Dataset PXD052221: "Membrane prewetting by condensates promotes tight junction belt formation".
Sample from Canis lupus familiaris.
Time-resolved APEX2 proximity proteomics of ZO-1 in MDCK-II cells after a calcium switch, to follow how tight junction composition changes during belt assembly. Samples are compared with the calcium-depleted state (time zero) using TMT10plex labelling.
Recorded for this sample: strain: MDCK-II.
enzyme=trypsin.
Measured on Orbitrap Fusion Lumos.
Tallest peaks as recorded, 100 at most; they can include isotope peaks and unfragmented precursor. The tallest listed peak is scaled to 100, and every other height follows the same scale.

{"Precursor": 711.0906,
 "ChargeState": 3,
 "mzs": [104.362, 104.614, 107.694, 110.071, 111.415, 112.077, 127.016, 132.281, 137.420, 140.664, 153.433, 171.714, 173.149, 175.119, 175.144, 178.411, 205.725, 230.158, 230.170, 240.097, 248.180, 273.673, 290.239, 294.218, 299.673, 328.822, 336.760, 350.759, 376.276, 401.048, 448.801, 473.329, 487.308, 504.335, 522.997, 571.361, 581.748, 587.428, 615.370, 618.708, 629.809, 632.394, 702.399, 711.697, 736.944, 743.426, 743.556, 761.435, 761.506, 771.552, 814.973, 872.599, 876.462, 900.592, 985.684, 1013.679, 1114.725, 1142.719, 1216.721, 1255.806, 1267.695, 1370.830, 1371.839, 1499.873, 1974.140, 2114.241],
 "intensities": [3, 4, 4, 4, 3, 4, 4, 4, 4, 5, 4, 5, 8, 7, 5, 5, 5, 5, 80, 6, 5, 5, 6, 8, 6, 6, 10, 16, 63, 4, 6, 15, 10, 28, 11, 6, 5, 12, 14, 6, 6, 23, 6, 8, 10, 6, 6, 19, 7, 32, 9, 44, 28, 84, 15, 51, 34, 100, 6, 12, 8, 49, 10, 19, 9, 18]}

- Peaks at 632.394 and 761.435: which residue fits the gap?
  The step is 129.041; glutamate (E) has residue mass 129.043 and matches it.

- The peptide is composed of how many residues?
  12 residues.

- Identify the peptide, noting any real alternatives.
  - [+229.1629]-K[+229.1629]LAELELDEQQK[+229.1629]	0.99

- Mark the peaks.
  230.170: intact tag
294.218: b1^2
350.759: b2^2
376.276: y1
487.308: y2-17
504.335: y2
587.428: b1
615.370: y3-17
632.394: y3
743.426: y4-18
743.556: a3
761.435: y4
771.552: b3
872.599: a4
876.462: y5
900.592: b4
985.684: a5
1013.679: b5
1114.725: a6
1142.719: b6
1255.806: b7
1370.830: b8
1371.839: b8 13C
1499.873: b9

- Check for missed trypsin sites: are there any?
  The number of missed sites is 1: after K1.

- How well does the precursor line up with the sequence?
  Error -0.2 ppm vs. calculated m/z 711.0908.

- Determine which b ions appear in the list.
  b1, b2, b3, b4, b5, b6, b7, b8 and b9.

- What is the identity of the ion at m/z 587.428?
  The m/z 587.428 peak is b1, meaning the first residue (K), charge 1+.